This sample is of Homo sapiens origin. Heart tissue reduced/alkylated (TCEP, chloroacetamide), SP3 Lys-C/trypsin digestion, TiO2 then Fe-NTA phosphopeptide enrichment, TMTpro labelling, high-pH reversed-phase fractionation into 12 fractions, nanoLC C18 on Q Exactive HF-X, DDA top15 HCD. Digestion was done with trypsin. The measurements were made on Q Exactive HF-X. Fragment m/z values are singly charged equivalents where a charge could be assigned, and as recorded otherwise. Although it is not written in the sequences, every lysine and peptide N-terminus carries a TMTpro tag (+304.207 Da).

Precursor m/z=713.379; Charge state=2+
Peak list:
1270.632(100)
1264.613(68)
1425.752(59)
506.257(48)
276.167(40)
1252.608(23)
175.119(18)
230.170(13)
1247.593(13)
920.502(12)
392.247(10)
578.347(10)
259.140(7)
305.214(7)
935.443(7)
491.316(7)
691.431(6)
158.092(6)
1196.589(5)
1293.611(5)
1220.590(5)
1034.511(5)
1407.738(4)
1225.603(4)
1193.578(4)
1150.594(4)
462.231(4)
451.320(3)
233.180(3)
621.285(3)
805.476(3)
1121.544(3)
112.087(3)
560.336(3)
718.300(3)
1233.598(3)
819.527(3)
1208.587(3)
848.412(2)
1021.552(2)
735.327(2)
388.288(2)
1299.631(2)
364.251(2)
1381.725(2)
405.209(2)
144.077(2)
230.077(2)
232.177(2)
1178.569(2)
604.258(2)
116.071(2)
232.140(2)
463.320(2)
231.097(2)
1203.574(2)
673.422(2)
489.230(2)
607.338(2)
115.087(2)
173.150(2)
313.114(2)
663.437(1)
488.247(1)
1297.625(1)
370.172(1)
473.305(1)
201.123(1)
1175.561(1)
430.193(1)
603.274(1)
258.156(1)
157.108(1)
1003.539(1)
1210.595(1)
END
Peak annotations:
175.119 → y1 +R
276.167 → y2 +T
405.209 → y3 +E
506.257 → y4 +T
621.285 → y5 +D
735.327 → y6 +N
848.412 → y7 +L
935.443 → y8 +S
1034.511 → y9 +V
392.247 → b1 +S
491.316 → b2 +V
578.347 → b3 +S
691.431 → b4 +L
805.476 → b5 +N
920.502 → b6 +D
1021.552 → b7 +T
1150.594 → b8 +E
157.108 → y1-H2O
158.092 → y1-NH3
258.156 → y2-H2O
259.140 → y2-NH3
488.247 → y4-H2O
489.230 → y4-NH3
603.274 → y5-H2O
604.258 → y5-NH3
718.300 → y6-NH3
473.305 → b2-H2O
560.336 → b3-H2O
673.422 → b4-H2O
1003.539 → b7-H2O
364.251 → a1
463.320 → a2
663.437 → a4
1425.752 → precursor
430.193 → int(SLND)
112.087 → R-NH3 immonium
305.214 → cleaved tag
Top hit: SVSLNDTETR - firm
Intensity explained: 49%; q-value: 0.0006; Protein's organism: Homo sapiens; Precursor neutral mass: 1424.743 Da